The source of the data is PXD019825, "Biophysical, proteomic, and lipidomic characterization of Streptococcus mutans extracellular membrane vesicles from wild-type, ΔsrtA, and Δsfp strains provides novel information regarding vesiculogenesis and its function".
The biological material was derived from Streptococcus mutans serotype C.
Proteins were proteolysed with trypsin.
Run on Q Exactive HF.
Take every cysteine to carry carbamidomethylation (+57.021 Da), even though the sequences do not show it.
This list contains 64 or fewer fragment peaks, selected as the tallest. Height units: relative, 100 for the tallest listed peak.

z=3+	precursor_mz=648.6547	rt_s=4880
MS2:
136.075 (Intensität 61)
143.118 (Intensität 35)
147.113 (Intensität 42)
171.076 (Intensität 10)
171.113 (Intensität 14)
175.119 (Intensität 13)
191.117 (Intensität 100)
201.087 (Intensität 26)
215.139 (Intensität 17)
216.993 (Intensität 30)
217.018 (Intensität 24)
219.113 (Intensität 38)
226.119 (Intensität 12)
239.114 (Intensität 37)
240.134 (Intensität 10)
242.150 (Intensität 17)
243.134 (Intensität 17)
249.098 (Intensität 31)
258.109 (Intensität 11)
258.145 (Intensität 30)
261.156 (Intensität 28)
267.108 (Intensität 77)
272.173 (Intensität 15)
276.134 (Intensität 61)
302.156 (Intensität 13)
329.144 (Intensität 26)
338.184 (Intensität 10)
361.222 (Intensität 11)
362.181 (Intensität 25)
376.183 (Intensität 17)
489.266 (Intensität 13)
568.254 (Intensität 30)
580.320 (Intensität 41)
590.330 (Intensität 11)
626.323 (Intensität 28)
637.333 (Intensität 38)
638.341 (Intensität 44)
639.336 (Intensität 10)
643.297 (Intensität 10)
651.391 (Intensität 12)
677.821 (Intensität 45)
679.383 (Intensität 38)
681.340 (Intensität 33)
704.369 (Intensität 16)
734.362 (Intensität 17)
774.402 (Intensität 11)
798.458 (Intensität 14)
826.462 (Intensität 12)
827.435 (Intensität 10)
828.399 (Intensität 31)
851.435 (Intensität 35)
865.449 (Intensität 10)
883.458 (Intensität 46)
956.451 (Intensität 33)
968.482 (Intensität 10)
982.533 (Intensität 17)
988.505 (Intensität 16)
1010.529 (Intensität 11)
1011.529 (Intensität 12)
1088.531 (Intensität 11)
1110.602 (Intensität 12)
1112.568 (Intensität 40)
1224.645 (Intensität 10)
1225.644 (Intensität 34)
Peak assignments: y1 +K (147.113), y5 (590.330), y6 +N (704.369), y7 +F (851.435), y8 +H (988.505), b2 +HE (267.108), b4^2+ +IG (219.113), b5 +M (568.254), b6 +I (681.340), b7 +F (828.399), b8 +Q (956.451), b11^2+ +HFN (677.821), b12^2+ +L (734.362), y2-NH3 (258.145), b2-H2O (249.098), b3-H2O (362.181), a2 (239.114)
Best hit: HEIGMIFQHFNLMAQK
Confidence: 0.90
PTMs: none | Molecular formula: C88H134N24O22S2 | Calculated mass: 1942.9546 Da | Precursor neutral mass: 1942.942 Da | Residues the ladder does not order: H1-E2, I3-G4, M13-Q15